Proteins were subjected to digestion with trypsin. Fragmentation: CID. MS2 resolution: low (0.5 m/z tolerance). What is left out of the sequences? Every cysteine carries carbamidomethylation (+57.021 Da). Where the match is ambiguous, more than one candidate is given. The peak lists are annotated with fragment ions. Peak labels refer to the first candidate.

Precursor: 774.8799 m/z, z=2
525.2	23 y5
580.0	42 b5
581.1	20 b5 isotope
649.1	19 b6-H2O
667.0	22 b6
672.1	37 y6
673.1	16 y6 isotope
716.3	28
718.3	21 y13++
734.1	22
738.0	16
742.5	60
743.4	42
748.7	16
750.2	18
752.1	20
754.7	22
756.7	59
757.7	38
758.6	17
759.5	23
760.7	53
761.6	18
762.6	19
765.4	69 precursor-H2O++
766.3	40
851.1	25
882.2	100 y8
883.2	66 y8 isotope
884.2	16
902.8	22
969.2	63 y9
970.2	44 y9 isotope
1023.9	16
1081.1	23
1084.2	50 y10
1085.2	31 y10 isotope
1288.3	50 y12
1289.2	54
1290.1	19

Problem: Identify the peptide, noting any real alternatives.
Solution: LM(ox)GFDSPIFNALAH (very strong)

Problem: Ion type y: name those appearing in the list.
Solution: y5, y6, y8, y9, y10, y12 and y13.

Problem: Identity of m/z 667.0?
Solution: The ion at m/z 667.0 is b6, corresponding to the first 6 residues (LMGFDS), charge 1+.

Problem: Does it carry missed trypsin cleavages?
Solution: Missed sites: 0.